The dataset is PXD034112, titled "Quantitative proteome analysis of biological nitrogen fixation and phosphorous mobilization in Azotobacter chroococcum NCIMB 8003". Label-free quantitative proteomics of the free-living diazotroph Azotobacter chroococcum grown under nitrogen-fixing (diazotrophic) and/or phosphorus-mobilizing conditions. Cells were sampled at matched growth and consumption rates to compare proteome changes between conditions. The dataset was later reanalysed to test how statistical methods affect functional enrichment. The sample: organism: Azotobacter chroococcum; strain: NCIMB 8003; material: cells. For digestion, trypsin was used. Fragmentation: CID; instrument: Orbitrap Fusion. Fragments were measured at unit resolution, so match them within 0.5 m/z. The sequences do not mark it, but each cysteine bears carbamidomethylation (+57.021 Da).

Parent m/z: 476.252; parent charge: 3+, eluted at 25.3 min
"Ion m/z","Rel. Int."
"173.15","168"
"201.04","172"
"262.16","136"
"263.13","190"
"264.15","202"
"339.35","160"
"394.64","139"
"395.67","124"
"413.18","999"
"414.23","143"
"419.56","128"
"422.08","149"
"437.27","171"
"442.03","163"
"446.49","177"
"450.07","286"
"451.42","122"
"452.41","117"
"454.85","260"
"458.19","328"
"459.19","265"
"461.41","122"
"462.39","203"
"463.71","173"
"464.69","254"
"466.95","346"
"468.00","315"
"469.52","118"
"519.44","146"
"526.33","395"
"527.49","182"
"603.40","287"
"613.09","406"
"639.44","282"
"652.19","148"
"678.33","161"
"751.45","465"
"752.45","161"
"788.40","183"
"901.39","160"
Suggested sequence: AMERDGQLIHTR
Probability: 99%
Mods: none
Formula: C58H99N21O19S
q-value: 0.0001
Identified fragments: 413.18 (y3); 613.09 (y10++); 526.33 (y4); 603.40 (b5); 639.44 (y5); 788.40 (b7); 527.49 (y4 isotope); 678.33 (y11++); 901.39 (b8); 414.23 (y3 isotope); 394.64 (b7++); 461.41 (y8-H2O++); 451.42 (b8++)